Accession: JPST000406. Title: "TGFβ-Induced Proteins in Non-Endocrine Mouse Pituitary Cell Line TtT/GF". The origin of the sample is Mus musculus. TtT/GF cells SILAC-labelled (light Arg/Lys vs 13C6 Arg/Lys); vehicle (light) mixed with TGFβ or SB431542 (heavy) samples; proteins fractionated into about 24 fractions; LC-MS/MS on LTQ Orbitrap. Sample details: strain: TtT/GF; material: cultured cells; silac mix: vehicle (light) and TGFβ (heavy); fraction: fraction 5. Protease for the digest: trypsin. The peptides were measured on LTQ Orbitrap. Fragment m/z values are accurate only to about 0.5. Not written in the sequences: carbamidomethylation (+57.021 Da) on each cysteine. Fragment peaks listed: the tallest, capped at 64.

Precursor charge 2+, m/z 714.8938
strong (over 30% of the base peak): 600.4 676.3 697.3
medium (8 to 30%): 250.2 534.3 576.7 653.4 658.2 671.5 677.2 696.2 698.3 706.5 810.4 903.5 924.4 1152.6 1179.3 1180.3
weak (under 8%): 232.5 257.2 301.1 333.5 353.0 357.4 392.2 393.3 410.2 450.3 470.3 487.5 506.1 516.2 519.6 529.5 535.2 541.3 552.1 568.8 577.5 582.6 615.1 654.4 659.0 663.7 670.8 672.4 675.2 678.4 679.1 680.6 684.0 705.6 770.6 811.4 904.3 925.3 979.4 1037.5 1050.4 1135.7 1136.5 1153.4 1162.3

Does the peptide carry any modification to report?
Yes, list a heavy SILAC label on K6 and a heavy SILAC label on K12.

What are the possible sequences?
IYDLNK(+6.02)PEAEPK(+6.02)
Probability: 99%
Competing matches: nothing close

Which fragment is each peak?
676.3: y6 | 658.2: y11²⁺ or y6-H2O | 576.7: y10²⁺ | 924.4: y8 | 250.2: y2 | 1152.6: y10 | 677.2: y6 iso1 | 810.4: y7 | 392.2: b3 | 1153.4: y10 iso1 | 450.3: y4 | 811.4: y7 iso1 | 925.3: y8 iso1 | 1037.5: y9 | 979.4: b8 | 1050.4: b9